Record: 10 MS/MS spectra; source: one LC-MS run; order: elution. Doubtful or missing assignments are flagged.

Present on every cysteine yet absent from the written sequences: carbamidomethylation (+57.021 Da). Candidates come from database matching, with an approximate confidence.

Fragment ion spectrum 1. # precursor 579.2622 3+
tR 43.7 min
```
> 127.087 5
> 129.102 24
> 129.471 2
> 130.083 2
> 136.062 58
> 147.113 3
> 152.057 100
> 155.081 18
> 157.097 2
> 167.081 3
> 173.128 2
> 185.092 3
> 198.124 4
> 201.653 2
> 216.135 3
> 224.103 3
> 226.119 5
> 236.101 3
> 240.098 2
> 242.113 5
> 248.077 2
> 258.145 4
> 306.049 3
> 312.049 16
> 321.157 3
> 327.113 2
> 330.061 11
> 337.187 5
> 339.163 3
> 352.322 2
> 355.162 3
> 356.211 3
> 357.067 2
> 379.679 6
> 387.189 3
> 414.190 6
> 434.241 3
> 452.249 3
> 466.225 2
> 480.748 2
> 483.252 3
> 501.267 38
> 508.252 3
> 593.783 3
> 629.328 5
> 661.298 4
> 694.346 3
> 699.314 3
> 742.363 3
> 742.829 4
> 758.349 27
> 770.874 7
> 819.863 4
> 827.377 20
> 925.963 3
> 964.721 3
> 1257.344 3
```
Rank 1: PGPSLSGSKS(ph)PCPQEK (prob. 95%)
Monoisotopic mass: 1734.7648 Da | Error: -0.0 ppm | Protein: Serine/arginine repetitive matrix protein 2 (SRRM2, Q9UQ35)
Peak annotations: y1+ = 147.113, y4+ = 501.267, y5+ = 661.298, y6+ = 758.349, y6++ = 379.679, y12++ = 699.314, y13++ = 742.829, y15++ = 819.863, b2+ = 155.081, b4+ = 339.163, b5+ = 452.249, y1-H2O+ = 129.102, y2-H2O+ = 258.145, y3-NH3+ = 387.189, y4-H2O+ = 483.252, y7-H3PO4+ = 827.377, y7-H3PO4++ = 414.190, y11-H3PO4++ = 593.783, y14-H3PO4++ = 742.363, y15-H3PO4++ = 770.874, b4-H2O+ = 321.157, b5-H2O+ = 434.241, a2+ = 127.087, int(GPS-H2O) = 224.103, int(GPS) = 242.113, int(PQE) = 355.162

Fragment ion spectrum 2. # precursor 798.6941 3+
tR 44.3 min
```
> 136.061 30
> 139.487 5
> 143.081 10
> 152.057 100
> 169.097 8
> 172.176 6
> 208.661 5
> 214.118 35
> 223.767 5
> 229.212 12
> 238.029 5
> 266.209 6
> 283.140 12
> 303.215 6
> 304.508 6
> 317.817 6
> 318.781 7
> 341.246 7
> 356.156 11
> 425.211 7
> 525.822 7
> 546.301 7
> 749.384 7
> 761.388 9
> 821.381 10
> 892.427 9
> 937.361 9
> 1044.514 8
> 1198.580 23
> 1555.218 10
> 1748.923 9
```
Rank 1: AAAASAAAASAASGS(ph)PGPGEGSAGGEKR (prob. 55%); or AAAASAAAASAAS(ph)GSPGPGEGSAGGEKR (prob. 15%); or AAAASAAAAS(ph)AASGSPGPGEGSAGGEKR (prob. 10%); or AAAAS(ph)AAAASAASGSPGPGEGSAGGEKR (prob. 5%)
Protein: Transcription intermediary factor 1-beta (TRIM28, Q13263)
Peak annotations, taking the likeliest candidate: y2+ = 303.215, y5+ = 546.301, y8+ = 761.388, y11+ = 1044.514, y13+ = 1198.580, b2+ = 143.081, b3+ = 214.118, b6-H2O+ = 425.211

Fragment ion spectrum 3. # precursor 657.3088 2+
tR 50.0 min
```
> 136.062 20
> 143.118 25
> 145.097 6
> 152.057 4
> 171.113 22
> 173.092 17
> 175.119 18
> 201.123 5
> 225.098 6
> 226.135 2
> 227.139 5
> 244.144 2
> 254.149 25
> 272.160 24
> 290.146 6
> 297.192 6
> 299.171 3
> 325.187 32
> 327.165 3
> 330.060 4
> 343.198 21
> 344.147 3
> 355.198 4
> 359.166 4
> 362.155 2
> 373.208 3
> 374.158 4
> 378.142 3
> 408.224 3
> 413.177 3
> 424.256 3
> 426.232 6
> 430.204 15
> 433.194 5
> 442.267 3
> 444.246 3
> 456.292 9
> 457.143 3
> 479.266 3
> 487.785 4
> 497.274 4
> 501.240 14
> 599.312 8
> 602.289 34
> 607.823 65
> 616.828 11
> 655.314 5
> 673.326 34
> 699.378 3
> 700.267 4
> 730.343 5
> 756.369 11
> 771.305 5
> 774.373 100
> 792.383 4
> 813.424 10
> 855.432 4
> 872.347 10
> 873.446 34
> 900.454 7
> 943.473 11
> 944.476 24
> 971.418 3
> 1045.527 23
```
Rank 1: AVTAVTATAAS(ph)DR (prob. 99%)
Monoisotopic mass: 1312.6024 Da | Error: +0.5 ppm | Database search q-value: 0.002 | Protein: Hepatoma-derived growth factor-related protein 2 (HDGFL2, Q7Z4V5)
Peak annotations: y1+ = 175.119, y2+ = 290.146, y3+ = 457.143, y6+ = 700.267, y7+ = 771.305, y8+ = 872.347, y9+ = 971.418, b2+ = 171.113, b3+ = 272.160, b4+ = 343.198, b5+ = 442.267, y3-H3PO4+ = 359.166, y4-H3PO4+ = 430.204, y5-H3PO4+ = 501.240, y6-H3PO4+ = 602.289, y7-H3PO4+ = 673.326, y8-H3PO4+ = 774.373, y9-H3PO4+ = 873.446, y10-H3PO4+ = 944.476, y11-H3PO4+ = 1045.527, b3-H2O+ = 254.149, b4-H2O+ = 325.187, b5-H2O+ = 424.256, a2+ = 143.118, int(TA-CO) = 145.097, int(TA) = 173.092, int(VT) = 201.123, int(TAVT) = 373.208

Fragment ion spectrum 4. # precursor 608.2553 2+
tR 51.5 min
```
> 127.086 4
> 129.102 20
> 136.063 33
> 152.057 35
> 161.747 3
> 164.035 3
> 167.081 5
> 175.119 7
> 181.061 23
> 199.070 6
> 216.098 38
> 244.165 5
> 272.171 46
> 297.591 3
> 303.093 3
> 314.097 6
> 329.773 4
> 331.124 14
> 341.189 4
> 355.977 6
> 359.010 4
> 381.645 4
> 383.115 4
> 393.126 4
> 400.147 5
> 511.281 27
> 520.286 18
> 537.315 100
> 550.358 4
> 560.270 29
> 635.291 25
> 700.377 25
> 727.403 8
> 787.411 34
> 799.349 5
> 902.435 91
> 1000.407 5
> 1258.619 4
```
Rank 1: SQDSYPVS(ph)PR (prob. 99%)
Monoisotopic mass: 1214.4969 Da | Error: -0.7 ppm | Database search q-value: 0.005 | Protein: Ran-binding protein 9 (RANBP9, Q96S59)
Peak annotations: y1+ = 175.119, y2+ = 272.171, y5+ = 635.291, y8+ = 1000.407, b2+ = 216.098, b3+ = 331.124, y3-H3PO4+ = 341.189, y5-H3PO4+ = 537.315, y6-H3PO4+ = 700.377, y7-H3PO4+ = 787.411, y8-H3PO4+ = 902.435, b2-NH3+ = 199.070, b3-NH3+ = 314.097, b4-H2O+ = 400.147

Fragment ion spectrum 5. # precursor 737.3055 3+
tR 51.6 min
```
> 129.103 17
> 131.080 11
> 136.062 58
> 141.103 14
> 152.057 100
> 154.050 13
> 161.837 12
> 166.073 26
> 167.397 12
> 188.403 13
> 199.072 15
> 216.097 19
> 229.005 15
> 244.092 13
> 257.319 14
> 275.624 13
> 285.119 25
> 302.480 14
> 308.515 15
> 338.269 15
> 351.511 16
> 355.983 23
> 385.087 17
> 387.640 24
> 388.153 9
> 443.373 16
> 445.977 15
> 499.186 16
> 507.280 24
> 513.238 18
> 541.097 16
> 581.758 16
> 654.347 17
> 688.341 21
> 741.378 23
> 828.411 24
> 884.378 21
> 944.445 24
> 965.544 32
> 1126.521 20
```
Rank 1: QSDGQTGS(ph)PQNSNSSFSSSVK with an M+1 precursor (prob. 75%); or QSDGQTGSPQNS(ph)NSSFSSSVK with an M+1 precursor (prob. 10%); or QSDGQT(ph)GSPQNSNSSFSSSVK with an M+1 precursor (prob. 5%)
Protein: Putative Polycomb group protein ASXL2 (ASXL2, Q76L83)
Peak annotations, taking the likeliest candidate: y5+ = 507.280, y6+ = 654.347, y7+ = 741.378, y8+ = 828.411, b2+ = 216.097, b4+ = 388.153, y1-H2O+ = 129.103, y11-NH3+ = 1126.521, b2-NH3+ = 199.072, b5-NH3+ = 499.186

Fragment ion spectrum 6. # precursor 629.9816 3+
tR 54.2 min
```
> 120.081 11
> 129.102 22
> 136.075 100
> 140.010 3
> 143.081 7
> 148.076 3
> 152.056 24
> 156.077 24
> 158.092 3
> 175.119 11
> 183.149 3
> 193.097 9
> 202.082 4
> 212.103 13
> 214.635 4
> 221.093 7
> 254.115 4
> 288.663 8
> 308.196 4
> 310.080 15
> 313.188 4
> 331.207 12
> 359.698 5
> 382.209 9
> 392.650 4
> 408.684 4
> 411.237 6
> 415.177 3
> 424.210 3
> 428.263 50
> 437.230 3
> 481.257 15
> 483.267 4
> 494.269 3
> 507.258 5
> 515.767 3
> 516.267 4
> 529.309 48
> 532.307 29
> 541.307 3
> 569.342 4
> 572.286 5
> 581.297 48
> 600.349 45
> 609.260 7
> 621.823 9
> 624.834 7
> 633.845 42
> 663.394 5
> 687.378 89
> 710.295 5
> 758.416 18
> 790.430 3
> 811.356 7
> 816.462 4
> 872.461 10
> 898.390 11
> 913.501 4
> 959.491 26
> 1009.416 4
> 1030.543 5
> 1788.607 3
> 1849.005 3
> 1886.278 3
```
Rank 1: KKGS(ph)EIQSSSALYPVGR with an M+1 precursor (prob. 15%); or KKGSEIQSSS(ph)ALYPVGR with an M+1 precursor (prob. 5%); or KKGSEIQS(ph)SSALYPVGR with an M+1 precursor (prob. 5%); or KKGSEIQSS(ph)SALYPVGR with an M+1 precursor (prob. 5%)
Peak annotations, taking the likeliest candidate: y1+ = 175.119, y3+ = 331.207, y4+ = 428.263, y4++ = 214.635, b2++ = 129.102, y1-NH3+ = 158.092, y4-NH3+ = 411.237, y6-NH3+ = 687.378, y7-NH3+ = 758.416, b6-H3PO4++ = 313.188, Y immonium = 136.075

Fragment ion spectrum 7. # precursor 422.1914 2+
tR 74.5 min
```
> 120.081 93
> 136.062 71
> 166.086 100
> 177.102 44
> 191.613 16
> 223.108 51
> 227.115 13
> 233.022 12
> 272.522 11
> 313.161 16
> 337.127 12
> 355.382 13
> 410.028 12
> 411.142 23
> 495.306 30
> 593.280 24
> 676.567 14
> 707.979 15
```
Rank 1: SRS(ph)PLGF (prob. 85%); or S(ph)RSPLGF (prob. 10%)
Monoisotopic mass: 842.3688 Da | Error: -0.6 ppm | Protein: RNA-binding protein 12B (RBM12B, Q8IXT5)
Peak annotations, taking the likeliest candidate: y1+ = 166.086, y2+ = 223.108, b3+ = 411.142, b2-NH3+ = 227.115, b3-H3PO4+ = 313.161, F immonium = 120.081

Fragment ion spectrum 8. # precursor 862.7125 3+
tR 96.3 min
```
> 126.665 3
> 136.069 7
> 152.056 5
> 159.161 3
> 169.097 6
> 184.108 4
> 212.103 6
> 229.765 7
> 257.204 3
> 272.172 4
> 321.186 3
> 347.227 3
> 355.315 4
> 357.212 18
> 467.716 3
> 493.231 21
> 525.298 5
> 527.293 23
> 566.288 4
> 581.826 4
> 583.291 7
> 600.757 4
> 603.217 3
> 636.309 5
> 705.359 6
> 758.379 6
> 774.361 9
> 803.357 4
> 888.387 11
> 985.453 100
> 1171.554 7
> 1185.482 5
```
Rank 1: SMVS(ph)PVPS(ph)PTGTISVPNSCPASPR with an M+1 precursor (prob. 50%); or S(ph)MVSPVPS(ph)PTGTISVPNSCPASPR with an M+1 precursor (prob. 15%); or SMVS(ph)PVPSPTGT(ph)ISVPNSCPASPR with an M+1 precursor (prob. 10%); or SMVS(ph)PVPSPT(ph)GTISVPNSCPASPR with an M+1 precursor (prob. 5%)
Peak annotations, taking the likeliest candidate: y2+ = 272.172, y5+ = 527.293, y7+ = 774.361, y9+ = 985.453, y9++ = 493.231, y11+ = 1171.554, b6-H3PO4+ = 583.291, int(PA) = 169.097, int(PN-CO) = 184.108, int(PN) = 212.103

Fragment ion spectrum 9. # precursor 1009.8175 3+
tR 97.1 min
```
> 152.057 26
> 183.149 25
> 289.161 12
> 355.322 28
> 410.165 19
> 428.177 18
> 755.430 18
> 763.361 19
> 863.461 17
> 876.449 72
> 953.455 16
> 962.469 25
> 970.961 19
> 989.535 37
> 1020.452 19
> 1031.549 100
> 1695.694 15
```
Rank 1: SFGDKDLILPN(deam)GGT(ph)PAGTSSPASSSSLLNR (prob. 40%); or SFGDKDLILPNGGTPAGTSS(ph)PASSSSLLNR with an M+1 precursor (prob. 10%); or SFGDKDLILPNGGT(ph)PAGTSSPASSSSLLNR with an M+1 precursor (prob. 5%)
Peak annotations, taking the likeliest candidate: y2+ = 289.161, y8+ = 863.461, y10+ = 1031.549, b7+ = 763.361, b8+ = 876.449, b9+ = 989.535, y21-H3PO4++ = 970.961

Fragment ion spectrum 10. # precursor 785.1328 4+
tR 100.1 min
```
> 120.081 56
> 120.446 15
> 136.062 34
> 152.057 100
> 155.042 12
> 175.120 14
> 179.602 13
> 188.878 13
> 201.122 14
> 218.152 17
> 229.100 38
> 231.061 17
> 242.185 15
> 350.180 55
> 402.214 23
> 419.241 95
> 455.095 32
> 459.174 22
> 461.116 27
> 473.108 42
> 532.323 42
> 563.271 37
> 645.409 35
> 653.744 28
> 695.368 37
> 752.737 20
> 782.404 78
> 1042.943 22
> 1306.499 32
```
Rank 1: PGPTQTLSPN(deam)GENNNDIIQDNNGTIIPFR (prob. 20%); or PGPTQTLSPNGENNNDIIQDNN(deam)GTIIPFR (prob. 15%); or PGPTQTLSPNGENNN(deam)DIIQDNNGTIIPFR (prob. 5%); or PGPTQTLSPNGEN(deam)NNDIIQDNNGTIIPFR (prob. 5%)
Peak annotations, taking the likeliest candidate: y1+ = 175.120, y3+ = 419.241, y4+ = 532.323, y5+ = 645.409, b7+ = 695.368, b8+ = 782.404, y3-NH3+ = 402.214, F immonium = 120.081

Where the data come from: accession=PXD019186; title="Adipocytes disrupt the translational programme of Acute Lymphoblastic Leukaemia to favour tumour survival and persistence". This sample is of Homo sapiens origin. Experimental condition: strain: Nalm-6; material: leukaemia cells isolated from co-culture; health: acute lymphoblastic leukaemia; medium: RPMI 1640 with 10% FBS; extract: phosphopeptides (TiO2 enrichment). Proteolysis: trypsin. The spectra were recorded on Q Exactive.